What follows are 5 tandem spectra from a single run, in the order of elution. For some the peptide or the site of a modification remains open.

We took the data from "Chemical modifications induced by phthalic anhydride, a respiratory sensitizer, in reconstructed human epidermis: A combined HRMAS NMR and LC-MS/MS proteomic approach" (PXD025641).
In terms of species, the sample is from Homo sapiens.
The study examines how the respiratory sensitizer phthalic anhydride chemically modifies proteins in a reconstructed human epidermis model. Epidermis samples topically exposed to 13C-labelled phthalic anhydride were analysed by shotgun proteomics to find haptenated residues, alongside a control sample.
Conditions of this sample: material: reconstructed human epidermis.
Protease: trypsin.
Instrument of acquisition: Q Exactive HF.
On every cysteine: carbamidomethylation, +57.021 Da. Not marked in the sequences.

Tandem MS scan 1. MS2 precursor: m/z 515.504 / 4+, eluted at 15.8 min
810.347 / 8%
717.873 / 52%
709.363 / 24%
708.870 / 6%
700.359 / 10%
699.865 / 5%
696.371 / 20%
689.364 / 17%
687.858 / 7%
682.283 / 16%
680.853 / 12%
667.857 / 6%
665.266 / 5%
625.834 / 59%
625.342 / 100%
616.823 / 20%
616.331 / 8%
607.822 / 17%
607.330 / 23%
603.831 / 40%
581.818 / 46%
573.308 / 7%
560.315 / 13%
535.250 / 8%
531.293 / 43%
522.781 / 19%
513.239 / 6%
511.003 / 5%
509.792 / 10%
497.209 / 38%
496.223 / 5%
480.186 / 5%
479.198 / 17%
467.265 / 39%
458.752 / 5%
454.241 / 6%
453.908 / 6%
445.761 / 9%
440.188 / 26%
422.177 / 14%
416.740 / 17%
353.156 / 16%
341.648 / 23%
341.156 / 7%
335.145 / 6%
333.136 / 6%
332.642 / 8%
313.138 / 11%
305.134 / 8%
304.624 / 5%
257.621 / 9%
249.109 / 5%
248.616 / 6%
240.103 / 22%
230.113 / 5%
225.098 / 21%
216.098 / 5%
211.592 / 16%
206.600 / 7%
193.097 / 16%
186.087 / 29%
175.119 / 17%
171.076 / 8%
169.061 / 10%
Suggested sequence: HSQSGQGQSTQTGSR[+0.9840]VTRR, probability 0.50 / HSQSGQGQSTQTGSRVTR[+0.9840]R, probability 0.35
The doubt is over which residue is modified.
Peak identities, assuming the first:
810.347 / 8% [b8]
717.873 / 52% [y13++]
709.363 / 24% [y13-NH3++]
708.870 / 6% [y13-H2O++]
700.359 / 10% [unknown]
699.865 / 5% [unknown]
696.371 / 20% [unknown]
689.364 / 17% [y12++]
687.858 / 7% [unknown]
682.283 / 16% [b7]
680.853 / 12% [y12-NH3++]
667.857 / 6% [unknown]
665.266 / 5% [b7-NH3]
625.834 / 59% [unknown]
625.342 / 100% [unknown]
616.823 / 20% [y11-NH3++]
616.331 / 8% [y11-H2O++]
607.822 / 17% [unknown]
607.330 / 23% [unknown]
603.831 / 40% [unknown]
581.818 / 46% [y10++]
573.308 / 7% [y10-NH3++]
560.315 / 13% [unknown]
535.250 / 8% [unknown]
531.293 / 43% [y9++]
522.781 / 19% [y9-NH3++]
513.239 / 6% [unknown]
511.003 / 5% [precursor-H2O++++]
509.792 / 10% [unknown]
497.209 / 38% [b5]
496.223 / 5% [unknown]
480.186 / 5% [b5-NH3]
479.198 / 17% [b5-H2O]
467.265 / 39% [y8++]
458.752 / 5% [y8-NH3++]
454.241 / 6% [unknown]
453.908 / 6% [unknown]
445.761 / 9% [unknown]
440.188 / 26% [b4]
422.177 / 14% [b4-H2O]
416.740 / 17% [y7++]
353.156 / 16% [b3]
341.648 / 23% [b7++]
341.156 / 7% [unknown]
335.145 / 6% [b3-H2O]
333.136 / 6% [b7-NH3++]
332.642 / 8% [b7-H2O++]
313.138 / 11% [b6++]
305.134 / 8% [unknown]
304.624 / 5% [b6-NH3++]
257.621 / 9% [unknown]
249.109 / 5% [b5++]
248.616 / 6% [unknown]
240.103 / 22% [b5-H2O++]
230.113 / 5% [int(TQ)]
225.098 / 21% [b2]
216.098 / 5% [int(SQ)]
211.592 / 16% [b4-H2O++]
206.600 / 7% [unknown]
193.097 / 16% [unknown]
186.087 / 29% [int(GQ)]
175.119 / 17% [y1]
171.076 / 8% [unknown]
169.061 / 10% [unknown]

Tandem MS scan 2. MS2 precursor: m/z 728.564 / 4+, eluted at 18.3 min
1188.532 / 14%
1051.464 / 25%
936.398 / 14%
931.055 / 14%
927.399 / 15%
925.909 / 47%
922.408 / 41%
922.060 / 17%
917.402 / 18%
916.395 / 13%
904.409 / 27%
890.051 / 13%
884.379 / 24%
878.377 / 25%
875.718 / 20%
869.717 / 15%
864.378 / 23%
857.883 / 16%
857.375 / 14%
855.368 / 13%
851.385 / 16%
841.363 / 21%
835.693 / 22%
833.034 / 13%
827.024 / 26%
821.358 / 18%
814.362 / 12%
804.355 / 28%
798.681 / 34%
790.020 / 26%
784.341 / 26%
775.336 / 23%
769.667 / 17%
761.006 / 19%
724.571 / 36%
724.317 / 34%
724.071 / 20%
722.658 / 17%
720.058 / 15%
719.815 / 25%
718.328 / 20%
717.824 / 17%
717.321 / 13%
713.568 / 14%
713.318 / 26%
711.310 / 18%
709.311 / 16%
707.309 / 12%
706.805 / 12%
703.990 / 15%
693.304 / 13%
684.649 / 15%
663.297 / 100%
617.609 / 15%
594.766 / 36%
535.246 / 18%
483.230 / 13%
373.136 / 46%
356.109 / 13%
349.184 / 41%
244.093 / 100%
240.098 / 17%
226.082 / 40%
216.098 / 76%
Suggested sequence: NEEQ[+0.9840]SGDGSRHSGSRHHEASTQADSSR with an M+1 precursor, probability 0.65 / NEEQSGDGSRHSGSRHHEASTQADSSR with an M+2 precursor, probability 0.25
The 1 Da shift has two readings: isotope or deamidation.
Peak identities, assuming the first:
1188.532 / 14% [y11]
1051.464 / 25% [y10]
936.398 / 14% [unknown]
931.055 / 14% [unknown]
927.399 / 15% [unknown]
925.909 / 47% [unknown]
922.408 / 41% [unknown]
922.060 / 17% [unknown]
917.402 / 18% [unknown]
916.395 / 13% [unknown]
904.409 / 27% [y9-H2O]
890.051 / 13% [unknown]
884.379 / 24% [unknown]
878.377 / 25% [unknown]
875.718 / 20% [unknown]
869.717 / 15% [unknown]
864.378 / 23% [unknown]
857.883 / 16% [unknown]
857.375 / 14% [unknown]
855.368 / 13% [unknown]
851.385 / 16% [y8]
841.363 / 21% [unknown]
835.693 / 22% [unknown]
833.034 / 13% [unknown]
827.024 / 26% [unknown]
821.358 / 18% [unknown]
814.362 / 12% [unknown]
804.355 / 28% [unknown]
798.681 / 34% [unknown]
790.020 / 26% [unknown]
784.341 / 26% [unknown]
775.336 / 23% [unknown]
769.667 / 17% [unknown]
761.006 / 19% [unknown]
724.571 / 36% [unknown]
724.317 / 34% [unknown]
724.071 / 20% [unknown]
722.658 / 17% [unknown]
720.058 / 15% [unknown]
719.815 / 25% [unknown]
718.328 / 20% [unknown]
717.824 / 17% [unknown]
717.321 / 13% [unknown]
713.568 / 14% [unknown]
713.318 / 26% [unknown]
711.310 / 18% [unknown]
709.311 / 16% [unknown]
707.309 / 12% [unknown]
706.805 / 12% [unknown]
703.990 / 15% [unknown]
693.304 / 13% [unknown]
684.649 / 15% [unknown]
663.297 / 100% [unknown]
617.609 / 15% [unknown]
594.766 / 36% [y11++]
535.246 / 18% [y5]
483.230 / 13% [unknown]
373.136 / 46% [b3]
356.109 / 13% [b3-NH3]
349.184 / 41% [y3]
244.093 / 100% [b2]
240.098 / 17% [unknown]
226.082 / 40% [b2-H2O]
216.098 / 76% [a2]

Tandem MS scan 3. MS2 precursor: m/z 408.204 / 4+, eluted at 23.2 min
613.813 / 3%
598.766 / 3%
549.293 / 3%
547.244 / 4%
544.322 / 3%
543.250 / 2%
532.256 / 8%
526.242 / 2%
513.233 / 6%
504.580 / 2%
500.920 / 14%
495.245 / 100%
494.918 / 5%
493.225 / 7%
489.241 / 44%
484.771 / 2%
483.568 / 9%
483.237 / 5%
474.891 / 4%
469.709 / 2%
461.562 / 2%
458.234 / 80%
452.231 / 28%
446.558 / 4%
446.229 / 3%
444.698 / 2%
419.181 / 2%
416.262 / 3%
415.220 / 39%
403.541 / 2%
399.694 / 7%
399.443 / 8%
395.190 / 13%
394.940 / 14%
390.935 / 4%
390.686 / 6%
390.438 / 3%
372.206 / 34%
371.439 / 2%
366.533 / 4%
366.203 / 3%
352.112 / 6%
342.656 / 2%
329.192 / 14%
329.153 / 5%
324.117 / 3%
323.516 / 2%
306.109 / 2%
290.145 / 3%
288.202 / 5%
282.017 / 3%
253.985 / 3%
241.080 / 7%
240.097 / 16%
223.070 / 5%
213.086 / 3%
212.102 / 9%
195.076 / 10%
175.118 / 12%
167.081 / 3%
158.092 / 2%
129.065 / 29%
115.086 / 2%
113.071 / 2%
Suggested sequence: EQQEER[+0.9840]REQQLR, probability 0.20 / EQQEERREQ[+0.9840]QLR, probability 0.15 / EQQEERR[+0.9840]EQQLR, probability 0.15 / EQQ[+0.9840]EERREQQLR, probability 0.15
The doubt is over which residue is modified.
Peak identities, assuming the first:
613.813 / 3% [y9-H2O++]
598.766 / 3% [b9-H2O++]
549.293 / 3% [y8-H2O++]
547.244 / 4% [unknown]
544.322 / 3% [y4]
543.250 / 2% [unknown]
532.256 / 8% [unknown]
526.242 / 2% [unknown]
513.233 / 6% [unknown]
504.580 / 2% [unknown]
500.920 / 14% [y11+++]
495.245 / 100% [unknown]
494.918 / 5% [unknown]
493.225 / 7% [unknown]
489.241 / 44% [unknown]
484.771 / 2% [y7-H2O++]
483.568 / 9% [unknown]
483.237 / 5% [unknown]
474.891 / 4% [unknown]
469.709 / 2% [unknown]
461.562 / 2% [unknown]
458.234 / 80% [y10+++]
452.231 / 28% [unknown]
446.558 / 4% [unknown]
446.229 / 3% [unknown]
444.698 / 2% [unknown]
419.181 / 2% [unknown]
416.262 / 3% [y3]
415.220 / 39% [unknown]
403.541 / 2% [unknown]
399.694 / 7% [unknown]
399.443 / 8% [unknown]
395.190 / 13% [unknown]
394.940 / 14% [unknown]
390.935 / 4% [unknown]
390.686 / 6% [unknown]
390.438 / 3% [unknown]
372.206 / 34% [unknown]
371.439 / 2% [unknown]
366.533 / 4% [unknown]
366.203 / 3% [unknown]
352.112 / 6% [unknown]
342.656 / 2% [unknown]
329.192 / 14% [unknown]
329.153 / 5% [unknown]
324.117 / 3% [unknown]
323.516 / 2% [unknown]
306.109 / 2% [unknown]
290.145 / 3% [unknown]
288.202 / 5% [y2]
282.017 / 3% [unknown]
253.985 / 3% [unknown]
241.080 / 7% [b2-NH3]
240.097 / 16% [b2-H2O]
223.070 / 5% [unknown]
213.086 / 3% [unknown]
212.102 / 9% [unknown]
195.076 / 10% [unknown]
175.118 / 12% [y1]
167.081 / 3% [unknown]
158.092 / 2% [y1-NH3]
129.065 / 29% [unknown]
115.086 / 2% [unknown]
113.071 / 2% [unknown]

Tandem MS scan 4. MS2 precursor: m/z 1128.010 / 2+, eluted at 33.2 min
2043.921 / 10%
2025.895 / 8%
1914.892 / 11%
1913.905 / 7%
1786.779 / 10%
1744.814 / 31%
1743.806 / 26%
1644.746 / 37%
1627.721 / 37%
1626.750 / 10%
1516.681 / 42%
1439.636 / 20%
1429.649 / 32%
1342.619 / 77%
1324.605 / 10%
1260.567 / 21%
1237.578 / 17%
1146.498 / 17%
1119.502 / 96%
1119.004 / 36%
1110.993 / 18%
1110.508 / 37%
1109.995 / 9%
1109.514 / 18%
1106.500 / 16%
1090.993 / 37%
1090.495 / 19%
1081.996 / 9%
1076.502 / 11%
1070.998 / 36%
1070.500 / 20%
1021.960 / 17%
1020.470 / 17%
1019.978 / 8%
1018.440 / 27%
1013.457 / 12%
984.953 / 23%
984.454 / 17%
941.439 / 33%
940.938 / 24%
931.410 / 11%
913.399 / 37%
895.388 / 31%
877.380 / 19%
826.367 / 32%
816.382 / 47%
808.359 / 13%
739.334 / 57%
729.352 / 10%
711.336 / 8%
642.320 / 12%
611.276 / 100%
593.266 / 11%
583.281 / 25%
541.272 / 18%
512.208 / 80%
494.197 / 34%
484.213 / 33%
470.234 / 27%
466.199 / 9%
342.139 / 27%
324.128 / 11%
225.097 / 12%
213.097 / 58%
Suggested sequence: DTASHVQSSPVQSDSSTAKEHG, probability 0.99
Bonds covered: 20 of 21 | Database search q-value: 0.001 | Cleavage: one end was not made by the enzyme
Peak identities:
2043.921 / 10% [unknown]
2025.895 / 8% [b20-NH3]
1914.892 / 11% [unknown]
1913.905 / 7% [unknown]
1786.779 / 10% [unknown]
1744.814 / 31% [y17 iso1]
1743.806 / 26% [y17]
1644.746 / 37% [y16]
1627.721 / 37% [y16-NH3]
1626.750 / 10% [unknown]
1516.681 / 42% [y15]
1439.636 / 20% [b14]
1429.649 / 32% [y14]
1342.619 / 77% [y13]
1324.605 / 10% [b13]
1260.567 / 21% [unknown]
1237.578 / 17% [b12]
1146.498 / 17% [y11]
1119.502 / 96% [precursor-NH3++]
1119.004 / 36% [precursor-H2O++]
1110.993 / 18% [unknown]
1110.508 / 37% [unknown]
1109.995 / 9% [unknown]
1109.514 / 18% [b11]
1106.500 / 16% [unknown]
1090.993 / 37% [b21++ iso1]
1090.495 / 19% [b21++]
1081.996 / 9% [unknown]
1076.502 / 11% [unknown]
1070.998 / 36% [y21++ iso1]
1070.500 / 20% [y21++]
1021.960 / 17% [b20++]
1020.470 / 17% [y20++ iso1]
1019.978 / 8% [y20++]
1018.440 / 27% [y10]
1013.457 / 12% [b20-NH3++]
984.953 / 23% [y19++ iso1]
984.454 / 17% [y19++]
941.439 / 33% [y18++ iso1]
940.938 / 24% [y18++]
931.410 / 11% [y9]
913.399 / 37% [b9]
895.388 / 31% [b9-H2O]
877.380 / 19% [unknown]
826.367 / 32% [b8]
816.382 / 47% [y8]
808.359 / 13% [b8-H2O]
739.334 / 57% [b7]
729.352 / 10% [y7]
711.336 / 8% [y7-H2O]
642.320 / 12% [y6]
611.276 / 100% [b6]
593.266 / 11% [b6-H2O]
583.281 / 25% [a6]
541.272 / 18% [y5]
512.208 / 80% [b5]
494.197 / 34% [b5-H2O]
484.213 / 33% [a5]
470.234 / 27% [y4]
466.199 / 9% [unknown]
342.139 / 27% [y3]
324.128 / 11% [y3-H2O]
225.097 / 12% [int(SH)]
213.097 / 58% [y2]

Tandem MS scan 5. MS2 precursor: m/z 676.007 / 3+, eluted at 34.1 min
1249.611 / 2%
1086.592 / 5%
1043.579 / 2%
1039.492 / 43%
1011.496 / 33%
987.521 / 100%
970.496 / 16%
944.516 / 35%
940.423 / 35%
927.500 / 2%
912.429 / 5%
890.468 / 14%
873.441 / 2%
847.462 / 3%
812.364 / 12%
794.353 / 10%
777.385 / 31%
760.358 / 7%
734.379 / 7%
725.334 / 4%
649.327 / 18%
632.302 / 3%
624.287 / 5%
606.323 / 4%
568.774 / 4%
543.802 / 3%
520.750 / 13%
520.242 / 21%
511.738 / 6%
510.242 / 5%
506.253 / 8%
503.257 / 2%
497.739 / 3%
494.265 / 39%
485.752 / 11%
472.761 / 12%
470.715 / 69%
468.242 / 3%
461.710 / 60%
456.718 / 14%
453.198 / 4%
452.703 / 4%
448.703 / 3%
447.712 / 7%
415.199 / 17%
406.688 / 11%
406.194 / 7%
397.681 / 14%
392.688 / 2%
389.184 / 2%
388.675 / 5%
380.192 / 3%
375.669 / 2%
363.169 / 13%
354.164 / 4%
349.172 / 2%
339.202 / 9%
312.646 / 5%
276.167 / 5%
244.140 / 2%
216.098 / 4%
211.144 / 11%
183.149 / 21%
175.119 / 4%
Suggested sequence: SRHENTSQVPLQESR[+0.9840]TR, probability 0.90
Bonds covered: 12 of 16 | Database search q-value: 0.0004
Peak identities:
1249.611 / 2% [unknown]
1086.592 / 5% [y9]
1043.579 / 2% [unknown]
1039.492 / 43% [b9]
1011.496 / 33% [a9]
987.521 / 100% [y8]
970.496 / 16% [y8-NH3]
944.516 / 35% [unknown]
940.423 / 35% [b8]
927.500 / 2% [unknown]
912.429 / 5% [a8]
890.468 / 14% [y7]
873.441 / 2% [y7-NH3]
847.462 / 3% [unknown]
812.364 / 12% [b7]
794.353 / 10% [b7-H2O]
777.385 / 31% [y6]
760.358 / 7% [y6-NH3]
734.379 / 7% [unknown]
725.334 / 4% [b6]
649.327 / 18% [y5]
632.302 / 3% [y5-NH3]
624.287 / 5% [b5]
606.323 / 4% [unknown]
568.774 / 4% [b10++]
543.802 / 3% [y9++]
520.750 / 13% [unknown]
520.242 / 21% [unknown]
511.738 / 6% [b9-NH3++]
510.242 / 5% [b4]
506.253 / 8% [unknown]
503.257 / 2% [y4-NH3]
497.739 / 3% [unknown]
494.265 / 39% [y8++]
485.752 / 11% [y8-NH3++]
472.761 / 12% [unknown]
470.715 / 69% [b8++]
468.242 / 3% [int(PLQE)]
461.710 / 60% [b8-H2O++]
456.718 / 14% [unknown]
453.198 / 4% [unknown]
452.703 / 4% [unknown]
448.703 / 3% [unknown]
447.712 / 7% [unknown]
415.199 / 17% [unknown]
406.688 / 11% [b7++]
406.194 / 7% [unknown]
397.681 / 14% [b7-H2O++]
392.688 / 2% [unknown]
389.184 / 2% [unknown]
388.675 / 5% [unknown]
380.192 / 3% [y6-H2O++]
375.669 / 2% [unknown]
363.169 / 13% [b6++]
354.164 / 4% [b6-H2O++]
349.172 / 2% [unknown]
339.202 / 9% [int(PLQ)]
312.646 / 5% [b5++]
276.167 / 5% [y2]
244.140 / 2% [b2]
216.098 / 4% [int(NT)]
211.144 / 11% [int(PL)]
183.149 / 21% [int(PL-CO)]
175.119 / 4% [y1]